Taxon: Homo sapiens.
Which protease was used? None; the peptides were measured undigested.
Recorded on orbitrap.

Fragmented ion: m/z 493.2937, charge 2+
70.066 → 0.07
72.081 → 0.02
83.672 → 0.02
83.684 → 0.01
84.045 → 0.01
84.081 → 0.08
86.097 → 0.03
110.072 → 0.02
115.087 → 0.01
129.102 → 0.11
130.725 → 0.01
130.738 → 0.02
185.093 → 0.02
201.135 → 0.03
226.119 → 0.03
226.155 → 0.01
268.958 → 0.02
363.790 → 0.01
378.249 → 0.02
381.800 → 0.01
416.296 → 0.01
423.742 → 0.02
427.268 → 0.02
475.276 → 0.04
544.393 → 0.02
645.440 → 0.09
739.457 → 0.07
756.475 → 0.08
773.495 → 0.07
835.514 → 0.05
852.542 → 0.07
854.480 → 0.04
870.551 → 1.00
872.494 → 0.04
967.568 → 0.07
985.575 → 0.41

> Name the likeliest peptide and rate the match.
{"DPQTKRKL": "confident"}

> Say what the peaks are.
416.296 (y3), 544.393 (y4), 645.440 (y5), 773.495 (y6), 870.551 (y7), 854.480 (b7), 756.475 (y6-NH3), 378.249 (y6-H2O++), 852.542 (y7-H2O), 427.268 (y7-NH3++), 185.093 (a2), 985.575 (prec), 226.119 (internal-PQ), 739.457 (internal-PQTKRK), 70.066 (imm(P)), 84.045 (imm(Q-NH3)), 84.081 (imm(K-NH3)), 86.097 (imm(L/I))